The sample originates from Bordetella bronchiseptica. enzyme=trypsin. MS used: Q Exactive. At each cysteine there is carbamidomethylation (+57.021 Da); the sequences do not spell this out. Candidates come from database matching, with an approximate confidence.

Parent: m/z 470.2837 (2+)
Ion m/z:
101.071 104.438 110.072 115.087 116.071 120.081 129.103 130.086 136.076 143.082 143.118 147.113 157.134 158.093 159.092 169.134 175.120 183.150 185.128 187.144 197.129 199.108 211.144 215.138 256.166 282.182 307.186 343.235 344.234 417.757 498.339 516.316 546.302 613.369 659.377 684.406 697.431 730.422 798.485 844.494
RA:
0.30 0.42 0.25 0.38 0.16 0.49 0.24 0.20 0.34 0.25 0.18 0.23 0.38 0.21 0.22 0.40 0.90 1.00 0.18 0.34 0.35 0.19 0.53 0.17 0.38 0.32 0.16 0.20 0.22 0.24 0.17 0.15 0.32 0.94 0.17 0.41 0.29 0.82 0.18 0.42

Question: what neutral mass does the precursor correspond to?
938.553 Da, where the mass equals 2 times (m/z − 1.00728).

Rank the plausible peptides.
  AALAPVLER | 0.99

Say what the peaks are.
a2 at 115.087, b2 at 143.082, y1-17 at 158.093, y1 at 175.120, b3 at 256.166, int(LAP) at 282.182, y5(2+) at 307.186, y4 at 516.316, y5 at 613.369, y6 at 684.406

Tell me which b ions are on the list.
b2 and b3.

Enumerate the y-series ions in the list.
y1, y4, y5 and y6.